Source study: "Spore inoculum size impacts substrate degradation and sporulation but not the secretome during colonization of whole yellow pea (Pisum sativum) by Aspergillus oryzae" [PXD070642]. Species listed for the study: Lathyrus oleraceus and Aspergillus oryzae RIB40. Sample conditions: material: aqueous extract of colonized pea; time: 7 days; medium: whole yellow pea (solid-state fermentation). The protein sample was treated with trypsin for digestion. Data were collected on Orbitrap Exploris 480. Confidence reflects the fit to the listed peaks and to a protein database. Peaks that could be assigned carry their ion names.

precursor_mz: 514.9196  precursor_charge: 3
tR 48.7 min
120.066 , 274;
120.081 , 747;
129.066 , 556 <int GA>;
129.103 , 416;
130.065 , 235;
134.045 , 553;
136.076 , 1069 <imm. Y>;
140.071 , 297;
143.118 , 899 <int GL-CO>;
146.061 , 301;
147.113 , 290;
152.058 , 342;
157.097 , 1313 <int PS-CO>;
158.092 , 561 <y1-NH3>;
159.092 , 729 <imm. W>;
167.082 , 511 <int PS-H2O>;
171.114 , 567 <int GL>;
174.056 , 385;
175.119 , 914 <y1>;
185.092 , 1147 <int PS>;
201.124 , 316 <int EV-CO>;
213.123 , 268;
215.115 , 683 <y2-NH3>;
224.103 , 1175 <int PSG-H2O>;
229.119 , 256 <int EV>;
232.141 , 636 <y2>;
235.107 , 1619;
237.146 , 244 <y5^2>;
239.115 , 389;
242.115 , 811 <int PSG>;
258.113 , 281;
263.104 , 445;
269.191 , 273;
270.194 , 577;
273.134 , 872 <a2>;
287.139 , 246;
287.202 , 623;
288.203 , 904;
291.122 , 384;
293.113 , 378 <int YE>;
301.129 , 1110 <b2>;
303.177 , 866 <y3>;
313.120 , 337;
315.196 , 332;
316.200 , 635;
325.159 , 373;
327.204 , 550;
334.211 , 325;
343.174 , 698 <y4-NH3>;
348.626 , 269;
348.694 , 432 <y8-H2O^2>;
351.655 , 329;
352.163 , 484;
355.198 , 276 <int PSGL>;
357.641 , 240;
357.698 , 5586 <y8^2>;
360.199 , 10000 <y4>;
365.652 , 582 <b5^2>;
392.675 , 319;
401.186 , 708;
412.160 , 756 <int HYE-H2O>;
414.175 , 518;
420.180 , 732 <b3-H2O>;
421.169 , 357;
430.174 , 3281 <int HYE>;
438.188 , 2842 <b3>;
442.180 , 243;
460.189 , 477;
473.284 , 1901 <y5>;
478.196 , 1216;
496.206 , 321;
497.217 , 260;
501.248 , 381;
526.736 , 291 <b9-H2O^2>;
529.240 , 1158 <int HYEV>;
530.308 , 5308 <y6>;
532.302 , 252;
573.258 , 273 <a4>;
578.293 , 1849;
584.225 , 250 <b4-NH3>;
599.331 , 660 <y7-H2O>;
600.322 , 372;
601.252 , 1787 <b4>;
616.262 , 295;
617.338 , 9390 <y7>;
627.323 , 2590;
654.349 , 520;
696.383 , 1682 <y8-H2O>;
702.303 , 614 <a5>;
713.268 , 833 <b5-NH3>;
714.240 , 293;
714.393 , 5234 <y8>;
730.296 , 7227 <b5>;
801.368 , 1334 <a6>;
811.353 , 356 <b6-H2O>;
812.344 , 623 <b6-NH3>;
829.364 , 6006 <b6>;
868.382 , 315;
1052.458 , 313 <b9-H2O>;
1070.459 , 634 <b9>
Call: NWHYEVPSGLGAGR
Est. probability: 0.99
Share of listed intensity explained: 78%; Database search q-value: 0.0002; Organism: Aspergillus oryzae